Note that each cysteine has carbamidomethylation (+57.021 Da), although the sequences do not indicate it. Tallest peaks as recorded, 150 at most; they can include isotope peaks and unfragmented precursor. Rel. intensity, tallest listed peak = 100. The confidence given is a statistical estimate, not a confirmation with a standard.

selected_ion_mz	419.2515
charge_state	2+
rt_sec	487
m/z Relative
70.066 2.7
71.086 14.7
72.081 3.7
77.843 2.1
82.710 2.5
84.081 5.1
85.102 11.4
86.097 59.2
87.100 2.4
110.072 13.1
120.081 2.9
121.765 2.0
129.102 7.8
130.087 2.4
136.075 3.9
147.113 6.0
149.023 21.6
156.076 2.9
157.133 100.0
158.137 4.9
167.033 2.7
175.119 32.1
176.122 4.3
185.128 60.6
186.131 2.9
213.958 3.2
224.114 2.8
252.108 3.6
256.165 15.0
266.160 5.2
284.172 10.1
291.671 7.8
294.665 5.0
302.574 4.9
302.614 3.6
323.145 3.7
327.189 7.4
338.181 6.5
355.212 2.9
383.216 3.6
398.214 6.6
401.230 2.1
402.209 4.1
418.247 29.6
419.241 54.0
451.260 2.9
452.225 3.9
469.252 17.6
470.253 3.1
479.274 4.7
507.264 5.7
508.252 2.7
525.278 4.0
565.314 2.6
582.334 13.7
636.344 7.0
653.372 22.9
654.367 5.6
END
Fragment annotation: [(84.081, "Imm-K-17"), (86.097, "Imm-L/I"), (87.100, "Imm-L/I M+1"), (110.072, "Imm-H"), (129.102, "y1-18"), (130.087, "y1-17"), (147.113, "y1"), (157.133, "a2"), (158.137, "a2 M+1"), (185.128, "b2"), (186.131, "b2 M+1"), (224.114, "int(NH-28)"), (252.108, "int(NH)"), (256.165, "b3"), (266.160, "y2-18"), (284.172, "y2"), (291.671, "y5^2"), (323.145, "int(ANH)"), (327.189, "y6^2"), (398.214, "y3"), (452.225, "y4-17"), (469.252, "y4"), (470.253, "y4 M+1"), (565.314, "y5-17"), (582.334, "y5"), (636.344, "y6-17"), (653.372, "y6")]
Top hit: ALALANHK (99%)
Calculated monoisotopic mass: 836.4868 Da
Precursor mass error: +1.9 ppm
Intensity explained: 61%
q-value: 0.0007
Protein's organism: Aspergillus brasiliensis
Measured neutral mass: 836.488 Da
Stretches of unproven order: A1-L2

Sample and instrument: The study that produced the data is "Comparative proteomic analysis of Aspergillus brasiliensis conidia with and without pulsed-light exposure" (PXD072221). In terms of species, the sample is from Aspergillus brasiliensis CBS 101740. Sample conditions: strain: CBS 101740; material: conidia; treatment: untreated control; dose: 0 J/cm2. Protease: trypsin. Acquisition instrument: Q Exactive HF.